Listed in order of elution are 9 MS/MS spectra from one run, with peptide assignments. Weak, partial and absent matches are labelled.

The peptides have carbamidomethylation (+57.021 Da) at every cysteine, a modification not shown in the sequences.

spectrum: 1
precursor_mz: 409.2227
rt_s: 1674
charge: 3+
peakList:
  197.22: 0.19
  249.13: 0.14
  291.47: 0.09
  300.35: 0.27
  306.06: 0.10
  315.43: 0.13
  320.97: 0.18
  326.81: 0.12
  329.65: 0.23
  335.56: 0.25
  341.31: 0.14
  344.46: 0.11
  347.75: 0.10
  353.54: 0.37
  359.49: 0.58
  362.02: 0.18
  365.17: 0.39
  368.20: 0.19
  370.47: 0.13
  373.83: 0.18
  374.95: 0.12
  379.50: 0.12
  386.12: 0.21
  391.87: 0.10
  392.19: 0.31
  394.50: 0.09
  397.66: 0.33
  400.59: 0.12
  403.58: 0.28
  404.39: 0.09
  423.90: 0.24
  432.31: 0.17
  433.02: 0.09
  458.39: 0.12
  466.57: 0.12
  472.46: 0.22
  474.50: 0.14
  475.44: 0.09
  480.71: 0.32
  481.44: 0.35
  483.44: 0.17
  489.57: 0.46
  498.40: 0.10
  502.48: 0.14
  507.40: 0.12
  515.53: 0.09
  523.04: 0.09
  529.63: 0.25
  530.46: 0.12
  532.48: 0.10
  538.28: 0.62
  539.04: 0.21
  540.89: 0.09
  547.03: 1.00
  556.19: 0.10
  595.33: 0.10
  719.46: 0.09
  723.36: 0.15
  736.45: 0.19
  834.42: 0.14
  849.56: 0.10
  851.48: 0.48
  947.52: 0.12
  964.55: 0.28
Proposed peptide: unassigned

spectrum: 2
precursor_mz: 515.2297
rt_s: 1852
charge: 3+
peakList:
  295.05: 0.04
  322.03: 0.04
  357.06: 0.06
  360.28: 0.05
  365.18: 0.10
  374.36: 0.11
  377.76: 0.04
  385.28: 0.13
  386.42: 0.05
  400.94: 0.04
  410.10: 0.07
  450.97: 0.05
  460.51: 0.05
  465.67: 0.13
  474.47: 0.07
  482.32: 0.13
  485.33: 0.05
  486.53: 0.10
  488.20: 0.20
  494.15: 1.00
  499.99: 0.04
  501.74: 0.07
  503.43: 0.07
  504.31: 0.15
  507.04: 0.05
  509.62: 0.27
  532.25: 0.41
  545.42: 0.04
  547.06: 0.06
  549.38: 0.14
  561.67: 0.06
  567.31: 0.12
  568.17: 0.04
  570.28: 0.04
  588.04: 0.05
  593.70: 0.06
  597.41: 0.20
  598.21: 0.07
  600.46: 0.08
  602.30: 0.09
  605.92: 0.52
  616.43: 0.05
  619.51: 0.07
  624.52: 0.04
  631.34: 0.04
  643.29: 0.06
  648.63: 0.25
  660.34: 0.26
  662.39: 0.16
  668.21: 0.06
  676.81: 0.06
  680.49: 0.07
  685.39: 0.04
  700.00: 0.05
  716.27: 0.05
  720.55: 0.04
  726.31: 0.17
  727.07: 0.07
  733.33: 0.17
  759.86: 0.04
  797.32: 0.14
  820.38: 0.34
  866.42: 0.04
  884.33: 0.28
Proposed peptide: unassigned

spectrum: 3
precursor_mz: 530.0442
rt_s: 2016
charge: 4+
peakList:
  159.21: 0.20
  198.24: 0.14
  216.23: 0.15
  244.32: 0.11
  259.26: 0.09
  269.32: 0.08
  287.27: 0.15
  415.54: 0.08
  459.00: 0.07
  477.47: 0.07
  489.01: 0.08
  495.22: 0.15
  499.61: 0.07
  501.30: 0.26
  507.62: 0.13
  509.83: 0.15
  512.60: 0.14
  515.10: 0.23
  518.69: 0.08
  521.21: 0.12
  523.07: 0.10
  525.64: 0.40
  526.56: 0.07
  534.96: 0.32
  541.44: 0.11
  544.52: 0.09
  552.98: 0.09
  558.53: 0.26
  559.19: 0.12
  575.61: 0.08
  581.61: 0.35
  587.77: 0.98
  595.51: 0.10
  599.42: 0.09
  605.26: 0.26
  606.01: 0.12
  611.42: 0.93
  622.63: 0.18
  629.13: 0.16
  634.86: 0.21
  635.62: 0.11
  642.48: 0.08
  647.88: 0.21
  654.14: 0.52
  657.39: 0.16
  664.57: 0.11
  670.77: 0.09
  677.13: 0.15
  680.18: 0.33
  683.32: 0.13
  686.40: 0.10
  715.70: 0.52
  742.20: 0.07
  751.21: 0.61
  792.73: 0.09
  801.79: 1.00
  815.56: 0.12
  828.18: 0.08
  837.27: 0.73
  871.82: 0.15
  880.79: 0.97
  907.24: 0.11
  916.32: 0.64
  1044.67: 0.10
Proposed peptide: no confident match

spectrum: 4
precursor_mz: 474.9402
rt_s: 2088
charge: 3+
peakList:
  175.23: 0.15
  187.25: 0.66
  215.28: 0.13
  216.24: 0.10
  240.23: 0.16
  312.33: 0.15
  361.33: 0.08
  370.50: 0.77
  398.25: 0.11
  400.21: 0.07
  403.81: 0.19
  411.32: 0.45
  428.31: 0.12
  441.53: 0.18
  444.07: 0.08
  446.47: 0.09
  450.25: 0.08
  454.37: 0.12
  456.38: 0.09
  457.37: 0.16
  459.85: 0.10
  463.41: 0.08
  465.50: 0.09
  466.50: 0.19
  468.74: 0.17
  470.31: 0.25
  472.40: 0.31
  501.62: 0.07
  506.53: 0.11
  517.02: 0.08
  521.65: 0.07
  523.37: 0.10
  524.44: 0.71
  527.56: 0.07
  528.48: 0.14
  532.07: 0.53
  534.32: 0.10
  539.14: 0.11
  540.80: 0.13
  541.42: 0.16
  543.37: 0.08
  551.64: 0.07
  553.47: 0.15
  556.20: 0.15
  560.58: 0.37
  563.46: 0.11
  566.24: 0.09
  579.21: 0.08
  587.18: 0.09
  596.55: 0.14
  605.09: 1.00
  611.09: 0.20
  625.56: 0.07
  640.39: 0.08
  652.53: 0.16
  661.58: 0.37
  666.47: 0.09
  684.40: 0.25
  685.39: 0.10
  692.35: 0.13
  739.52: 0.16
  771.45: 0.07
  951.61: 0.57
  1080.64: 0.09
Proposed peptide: no confident match

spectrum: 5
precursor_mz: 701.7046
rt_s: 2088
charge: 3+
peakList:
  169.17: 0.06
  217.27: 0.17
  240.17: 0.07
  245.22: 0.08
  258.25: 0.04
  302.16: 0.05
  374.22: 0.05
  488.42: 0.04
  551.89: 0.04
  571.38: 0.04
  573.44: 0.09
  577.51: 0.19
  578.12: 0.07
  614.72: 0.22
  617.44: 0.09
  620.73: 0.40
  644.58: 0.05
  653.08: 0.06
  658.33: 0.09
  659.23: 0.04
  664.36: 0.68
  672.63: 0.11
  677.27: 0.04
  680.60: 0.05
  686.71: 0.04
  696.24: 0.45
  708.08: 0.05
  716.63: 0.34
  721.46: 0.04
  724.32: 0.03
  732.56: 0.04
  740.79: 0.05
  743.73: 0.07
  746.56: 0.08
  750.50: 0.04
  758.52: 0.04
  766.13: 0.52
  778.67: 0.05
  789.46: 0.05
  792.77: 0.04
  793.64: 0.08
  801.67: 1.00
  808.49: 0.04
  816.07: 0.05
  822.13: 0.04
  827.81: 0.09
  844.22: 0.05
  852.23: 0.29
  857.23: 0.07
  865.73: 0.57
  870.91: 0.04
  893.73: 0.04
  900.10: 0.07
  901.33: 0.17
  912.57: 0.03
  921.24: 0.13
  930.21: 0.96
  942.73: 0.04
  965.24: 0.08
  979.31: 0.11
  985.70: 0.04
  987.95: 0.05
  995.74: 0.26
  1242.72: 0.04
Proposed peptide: no reliable match

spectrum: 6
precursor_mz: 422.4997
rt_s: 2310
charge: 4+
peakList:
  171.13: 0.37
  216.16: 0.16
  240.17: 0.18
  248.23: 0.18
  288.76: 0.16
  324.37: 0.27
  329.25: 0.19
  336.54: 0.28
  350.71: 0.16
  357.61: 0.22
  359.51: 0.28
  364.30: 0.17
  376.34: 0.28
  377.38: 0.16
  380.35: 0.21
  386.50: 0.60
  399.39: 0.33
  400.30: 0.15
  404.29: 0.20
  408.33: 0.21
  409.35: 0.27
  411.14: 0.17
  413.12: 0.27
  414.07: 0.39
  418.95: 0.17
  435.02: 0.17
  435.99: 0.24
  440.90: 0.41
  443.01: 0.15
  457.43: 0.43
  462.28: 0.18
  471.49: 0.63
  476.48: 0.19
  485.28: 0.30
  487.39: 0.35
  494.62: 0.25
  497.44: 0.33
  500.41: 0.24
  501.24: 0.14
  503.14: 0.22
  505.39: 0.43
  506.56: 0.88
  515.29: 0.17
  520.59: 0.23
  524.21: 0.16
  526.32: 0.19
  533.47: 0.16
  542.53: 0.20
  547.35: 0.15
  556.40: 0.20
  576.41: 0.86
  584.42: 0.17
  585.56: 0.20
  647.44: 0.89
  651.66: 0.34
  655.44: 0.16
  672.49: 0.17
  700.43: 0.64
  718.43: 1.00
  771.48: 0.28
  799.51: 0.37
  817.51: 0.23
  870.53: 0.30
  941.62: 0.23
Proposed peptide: none found

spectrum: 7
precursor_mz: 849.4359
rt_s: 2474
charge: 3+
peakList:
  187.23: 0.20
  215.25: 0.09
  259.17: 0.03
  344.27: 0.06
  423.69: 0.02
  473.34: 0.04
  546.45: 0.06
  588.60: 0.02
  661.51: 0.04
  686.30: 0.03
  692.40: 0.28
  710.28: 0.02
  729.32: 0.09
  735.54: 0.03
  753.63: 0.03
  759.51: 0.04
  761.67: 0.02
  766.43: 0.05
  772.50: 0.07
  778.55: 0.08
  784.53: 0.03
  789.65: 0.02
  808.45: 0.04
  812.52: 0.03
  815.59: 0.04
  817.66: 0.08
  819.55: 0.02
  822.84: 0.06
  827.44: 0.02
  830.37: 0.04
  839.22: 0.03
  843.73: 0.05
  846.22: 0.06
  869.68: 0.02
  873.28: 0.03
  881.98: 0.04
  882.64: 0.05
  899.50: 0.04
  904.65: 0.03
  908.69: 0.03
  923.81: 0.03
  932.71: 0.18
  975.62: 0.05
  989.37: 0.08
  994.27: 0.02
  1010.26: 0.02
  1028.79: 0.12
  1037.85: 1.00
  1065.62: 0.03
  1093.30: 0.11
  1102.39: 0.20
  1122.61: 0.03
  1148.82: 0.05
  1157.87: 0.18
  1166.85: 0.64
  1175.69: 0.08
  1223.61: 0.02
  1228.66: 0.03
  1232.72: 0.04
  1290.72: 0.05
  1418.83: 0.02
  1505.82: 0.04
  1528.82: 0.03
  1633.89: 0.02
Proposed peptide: no peptide assigned

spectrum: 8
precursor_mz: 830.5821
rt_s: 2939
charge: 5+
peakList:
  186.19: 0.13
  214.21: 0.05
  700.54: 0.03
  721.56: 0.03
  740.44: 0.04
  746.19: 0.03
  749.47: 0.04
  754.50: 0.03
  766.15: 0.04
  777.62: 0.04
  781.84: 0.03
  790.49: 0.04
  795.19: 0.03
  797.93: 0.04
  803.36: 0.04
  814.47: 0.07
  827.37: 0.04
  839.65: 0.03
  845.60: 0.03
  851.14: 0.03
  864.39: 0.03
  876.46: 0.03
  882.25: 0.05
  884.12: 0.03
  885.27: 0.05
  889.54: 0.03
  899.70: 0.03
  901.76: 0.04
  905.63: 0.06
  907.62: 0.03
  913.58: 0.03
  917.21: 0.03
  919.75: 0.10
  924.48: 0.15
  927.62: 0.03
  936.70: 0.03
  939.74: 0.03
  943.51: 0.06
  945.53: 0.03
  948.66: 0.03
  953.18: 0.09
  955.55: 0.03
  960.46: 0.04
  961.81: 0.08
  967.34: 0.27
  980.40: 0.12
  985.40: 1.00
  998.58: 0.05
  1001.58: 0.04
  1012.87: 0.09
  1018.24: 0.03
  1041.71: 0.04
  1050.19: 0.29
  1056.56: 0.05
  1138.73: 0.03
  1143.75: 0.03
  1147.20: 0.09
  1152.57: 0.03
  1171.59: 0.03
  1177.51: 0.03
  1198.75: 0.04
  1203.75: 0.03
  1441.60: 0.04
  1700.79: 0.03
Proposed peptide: no reliable match

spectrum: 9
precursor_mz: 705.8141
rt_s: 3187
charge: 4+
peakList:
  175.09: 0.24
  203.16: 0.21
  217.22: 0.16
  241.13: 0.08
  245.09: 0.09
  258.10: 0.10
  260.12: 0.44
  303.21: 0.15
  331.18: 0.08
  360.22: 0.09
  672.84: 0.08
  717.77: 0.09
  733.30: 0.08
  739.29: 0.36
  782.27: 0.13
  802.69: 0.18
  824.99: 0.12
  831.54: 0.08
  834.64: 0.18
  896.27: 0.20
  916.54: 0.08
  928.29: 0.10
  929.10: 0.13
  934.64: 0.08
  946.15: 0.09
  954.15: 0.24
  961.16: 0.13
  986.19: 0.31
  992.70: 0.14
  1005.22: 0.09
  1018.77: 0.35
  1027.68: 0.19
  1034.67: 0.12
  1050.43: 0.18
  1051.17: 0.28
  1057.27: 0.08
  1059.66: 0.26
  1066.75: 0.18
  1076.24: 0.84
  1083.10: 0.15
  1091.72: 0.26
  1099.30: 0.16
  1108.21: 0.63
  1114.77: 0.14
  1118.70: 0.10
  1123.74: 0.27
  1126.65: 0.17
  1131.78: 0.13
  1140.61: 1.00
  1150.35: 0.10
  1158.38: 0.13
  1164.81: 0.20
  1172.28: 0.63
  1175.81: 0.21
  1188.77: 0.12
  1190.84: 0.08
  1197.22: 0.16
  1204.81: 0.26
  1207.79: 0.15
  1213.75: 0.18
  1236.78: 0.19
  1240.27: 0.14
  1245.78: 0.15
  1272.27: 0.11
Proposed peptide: none found

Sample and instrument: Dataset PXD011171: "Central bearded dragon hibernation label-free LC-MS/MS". The sample under study is from Pogona vitticeps. Cleavage enzyme: trypsin. Analysis was carried out on Orbitrap Fusion Lumos. Fragment m/z values are accurate only to about 0.5.